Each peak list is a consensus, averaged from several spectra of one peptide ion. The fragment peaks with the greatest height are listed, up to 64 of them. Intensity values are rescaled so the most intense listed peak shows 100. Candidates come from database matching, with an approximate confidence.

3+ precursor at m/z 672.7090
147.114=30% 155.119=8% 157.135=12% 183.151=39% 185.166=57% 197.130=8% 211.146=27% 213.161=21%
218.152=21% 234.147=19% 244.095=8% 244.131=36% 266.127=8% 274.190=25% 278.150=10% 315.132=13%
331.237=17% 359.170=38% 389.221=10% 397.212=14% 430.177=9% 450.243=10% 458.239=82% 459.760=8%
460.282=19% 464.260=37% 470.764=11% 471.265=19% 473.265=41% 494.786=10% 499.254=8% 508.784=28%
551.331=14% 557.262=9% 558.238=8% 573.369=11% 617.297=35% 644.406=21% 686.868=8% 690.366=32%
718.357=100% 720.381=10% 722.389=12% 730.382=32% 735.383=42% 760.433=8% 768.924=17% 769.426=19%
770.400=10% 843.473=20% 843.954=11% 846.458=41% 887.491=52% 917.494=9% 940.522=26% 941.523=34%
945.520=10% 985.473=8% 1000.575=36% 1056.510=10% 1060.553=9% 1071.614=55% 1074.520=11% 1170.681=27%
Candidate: RSDVPYKVAINEAIELAK - 0.99
Calculated monoisotopic mass: 2015.1051 Da
Bond coverage: 14 of 17
Protein match: Transcription antitermination protein NusB (nusB, P0A780)
Residues: 95-112
Taxon: Escherichia coli
Residues the ladder does not order: R1-D3, N11-E12
Ions assigned:
147.114=30%[y1] 155.119=8%[unknown] 157.135=12%[unknown] 183.151=39%[unknown] 185.166=57%[unknown] 197.130=8%[internal VP] 211.146=27%[unknown] 213.161=21%[unknown]
218.152=21%[y2] 234.147=19%[unknown] 244.095=8%[internal NE] 244.131=36%[unknown] 266.127=8%[unknown] 274.190=25%[unknown] 278.150=10%[b5++] 315.132=13%[internal NEA]
331.237=17%[y3] 359.170=38%[b3] 389.221=10%[internal PYK] 397.212=14%[unknown] 430.177=9%[unknown] 450.243=10%[unknown] 458.239=82%[b4] 459.760=8%[unknown]
460.282=19%[y4] 464.260=37%[b8-H2O++] 470.764=11%[unknown] 471.265=19%[unknown] 473.265=41%[b8++] 494.786=10%[unknown] 499.254=8%[unknown] 508.784=28%[b9++]
551.331=14%[unknown] 557.262=9%[unknown] 558.238=8%[unknown] 573.369=11%[y5] 617.297=35%[unknown] 644.406=21%[y6] 686.868=8%[b12++] 690.366=32%[a6]
718.357=100%[b6] 720.381=10%[unknown] 722.389=12%[b13++] 730.382=32%[unknown] 735.383=42%[unknown] 760.433=8%[unknown] 768.924=17%[unknown] 769.426=19%[unknown]
770.400=10%[unknown] 843.473=20%[unknown] 843.954=11%[unknown] 846.458=41%[b7] 887.491=52%[y8] 917.494=9%[unknown] 940.522=26%[unknown] 941.523=34%[unknown]
945.520=10%[b8] 985.473=8%[unknown] 1000.575=36%[y9] 1056.510=10%[unknown] 1060.553=9%[unknown] 1071.614=55%[y10] 1074.520=11%[unknown] 1170.681=27%[y11]

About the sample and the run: Taxonomy: Escherichia coli. Fragmentation mode: HCD.